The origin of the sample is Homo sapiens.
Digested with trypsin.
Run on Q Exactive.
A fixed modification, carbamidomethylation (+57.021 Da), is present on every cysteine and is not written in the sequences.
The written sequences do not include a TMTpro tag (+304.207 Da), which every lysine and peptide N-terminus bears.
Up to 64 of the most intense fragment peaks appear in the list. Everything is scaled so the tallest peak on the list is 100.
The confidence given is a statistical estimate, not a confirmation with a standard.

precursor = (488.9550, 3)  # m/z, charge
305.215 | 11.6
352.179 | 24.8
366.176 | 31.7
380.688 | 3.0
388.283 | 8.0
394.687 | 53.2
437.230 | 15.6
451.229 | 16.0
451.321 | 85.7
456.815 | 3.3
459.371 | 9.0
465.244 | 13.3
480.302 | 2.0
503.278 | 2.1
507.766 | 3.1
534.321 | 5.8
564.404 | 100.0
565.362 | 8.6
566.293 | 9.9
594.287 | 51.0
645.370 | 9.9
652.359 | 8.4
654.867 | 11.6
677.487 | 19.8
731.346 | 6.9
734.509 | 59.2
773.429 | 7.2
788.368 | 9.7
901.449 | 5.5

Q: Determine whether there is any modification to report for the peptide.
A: No, none to report.

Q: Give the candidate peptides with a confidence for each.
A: CEHGIIK
Probability: 0.99

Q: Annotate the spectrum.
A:
m/z 305.22: tag ion
m/z 366.18: b3++
m/z 394.69: b4++
m/z 451.23: b5++
m/z 451.32: y1
m/z 465.24: b1
m/z 507.77: b6++
m/z 564.40: y2
m/z 566.29: a2
m/z 594.29: b2
m/z 677.49: y3
m/z 731.35: b3
m/z 734.51: y4
m/z 788.37: b4
m/z 901.45: b5